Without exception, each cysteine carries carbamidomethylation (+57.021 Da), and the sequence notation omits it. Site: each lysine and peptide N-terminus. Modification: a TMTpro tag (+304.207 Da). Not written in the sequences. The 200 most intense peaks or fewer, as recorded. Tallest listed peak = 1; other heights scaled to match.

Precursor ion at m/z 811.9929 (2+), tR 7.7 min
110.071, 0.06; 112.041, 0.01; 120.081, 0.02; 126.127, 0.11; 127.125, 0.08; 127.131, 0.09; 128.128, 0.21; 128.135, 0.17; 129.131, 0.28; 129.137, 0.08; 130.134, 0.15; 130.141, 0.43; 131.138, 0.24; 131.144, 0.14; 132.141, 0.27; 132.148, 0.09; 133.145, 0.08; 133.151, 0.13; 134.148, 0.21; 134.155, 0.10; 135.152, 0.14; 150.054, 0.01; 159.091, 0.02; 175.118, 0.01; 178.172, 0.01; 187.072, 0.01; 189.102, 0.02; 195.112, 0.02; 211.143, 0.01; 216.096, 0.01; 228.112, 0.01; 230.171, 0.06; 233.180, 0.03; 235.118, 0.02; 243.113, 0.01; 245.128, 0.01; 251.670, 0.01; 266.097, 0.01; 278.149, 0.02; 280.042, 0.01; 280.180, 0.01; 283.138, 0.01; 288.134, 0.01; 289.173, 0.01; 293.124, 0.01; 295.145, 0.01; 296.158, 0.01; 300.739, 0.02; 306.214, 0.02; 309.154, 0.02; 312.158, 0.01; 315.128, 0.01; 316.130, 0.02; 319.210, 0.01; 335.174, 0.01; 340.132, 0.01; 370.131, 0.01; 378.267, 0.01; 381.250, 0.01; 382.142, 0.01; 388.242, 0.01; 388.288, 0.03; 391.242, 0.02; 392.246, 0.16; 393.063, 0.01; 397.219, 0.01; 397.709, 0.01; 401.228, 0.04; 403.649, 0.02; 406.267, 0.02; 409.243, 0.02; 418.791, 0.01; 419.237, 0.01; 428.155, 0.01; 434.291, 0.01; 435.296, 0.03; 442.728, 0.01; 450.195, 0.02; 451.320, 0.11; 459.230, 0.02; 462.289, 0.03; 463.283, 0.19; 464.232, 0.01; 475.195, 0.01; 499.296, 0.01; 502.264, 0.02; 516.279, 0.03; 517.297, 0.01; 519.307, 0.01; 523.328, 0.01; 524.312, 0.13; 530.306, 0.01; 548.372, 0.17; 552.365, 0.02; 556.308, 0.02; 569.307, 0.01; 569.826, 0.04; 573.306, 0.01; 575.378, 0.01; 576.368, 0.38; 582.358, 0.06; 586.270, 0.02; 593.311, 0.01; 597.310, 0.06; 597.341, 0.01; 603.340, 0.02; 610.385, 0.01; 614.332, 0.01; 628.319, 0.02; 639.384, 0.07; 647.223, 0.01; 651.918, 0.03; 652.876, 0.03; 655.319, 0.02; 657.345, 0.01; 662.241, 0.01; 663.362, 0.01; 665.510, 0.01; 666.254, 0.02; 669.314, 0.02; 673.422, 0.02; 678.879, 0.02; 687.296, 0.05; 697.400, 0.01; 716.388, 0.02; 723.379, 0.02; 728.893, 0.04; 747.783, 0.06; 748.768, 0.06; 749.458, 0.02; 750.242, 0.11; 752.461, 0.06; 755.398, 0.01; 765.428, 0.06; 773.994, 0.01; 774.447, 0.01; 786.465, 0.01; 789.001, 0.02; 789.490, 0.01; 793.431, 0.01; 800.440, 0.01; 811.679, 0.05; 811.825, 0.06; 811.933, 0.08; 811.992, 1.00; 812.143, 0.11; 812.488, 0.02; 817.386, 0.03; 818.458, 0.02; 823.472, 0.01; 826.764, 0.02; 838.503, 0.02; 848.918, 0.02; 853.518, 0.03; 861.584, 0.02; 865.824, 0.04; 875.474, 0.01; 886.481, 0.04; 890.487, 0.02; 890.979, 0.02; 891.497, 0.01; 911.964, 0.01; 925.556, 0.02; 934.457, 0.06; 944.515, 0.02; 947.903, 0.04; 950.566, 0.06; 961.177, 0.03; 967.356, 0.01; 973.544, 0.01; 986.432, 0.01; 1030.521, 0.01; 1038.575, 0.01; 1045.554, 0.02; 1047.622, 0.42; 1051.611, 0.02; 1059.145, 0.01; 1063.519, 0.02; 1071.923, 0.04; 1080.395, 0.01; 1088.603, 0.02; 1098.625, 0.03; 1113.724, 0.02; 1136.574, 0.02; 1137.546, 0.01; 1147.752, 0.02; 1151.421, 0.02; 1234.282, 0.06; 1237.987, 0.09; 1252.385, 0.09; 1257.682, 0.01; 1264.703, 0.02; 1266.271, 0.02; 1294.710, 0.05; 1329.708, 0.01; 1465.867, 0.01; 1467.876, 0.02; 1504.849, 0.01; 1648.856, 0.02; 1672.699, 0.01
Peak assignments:
451.320  y1 +K
582.358  y2 +M
639.384  y3 +G
752.461  y4 +L
853.518  y5 +T
950.566  y6 +P
1047.622  y7 +P
524.312  y7(2+)
392.246  b1 +S
463.283  b2 +A
576.368  b3 +I
673.422  b4 +P
434.291  y1-NH3
435.296  a2
548.372  a3
811.992  prec(2+)
195.112  internal-PP
211.143  internal-IP
278.149  internal-PPT-H2O
296.158  internal-PPT
409.243  internal-IPPT
597.310  internal-PPTLGM
126.127  reporter
127.125  reporter
127.131  reporter
128.128  reporter
128.135  reporter
129.131  reporter
129.137  reporter
130.134  reporter
130.141  reporter
131.138  reporter
131.144  reporter
132.141  reporter
132.148  reporter
133.145  reporter
133.151  reporter
134.148  reporter
134.155  reporter
135.152  reporter
812.488  prec(2+) isotope
Candidate: SAIPPTLGMK - secure, 99%
PTMs: only the fixed ones
Calculated mass: 1621.9722 Da
Precursor error: -0.6 ppm
Intensity explained: 64%
Neutral mass: 1621.971 Da
Stretches of unproven order: none

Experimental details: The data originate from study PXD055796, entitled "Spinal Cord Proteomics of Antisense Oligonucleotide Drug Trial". Taxon: Homo sapiens. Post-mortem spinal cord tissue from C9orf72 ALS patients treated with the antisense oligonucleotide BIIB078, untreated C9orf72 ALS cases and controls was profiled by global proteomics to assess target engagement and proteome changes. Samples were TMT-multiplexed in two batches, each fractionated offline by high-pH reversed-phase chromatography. Recorded for this sample: run type: fraction series; material: spinal cord tissue; extract: high-pH reversed-phase peptide fraction; fraction: 25. Protein digestion was performed with trypsin. Instrument: Orbitrap Astral, HCD.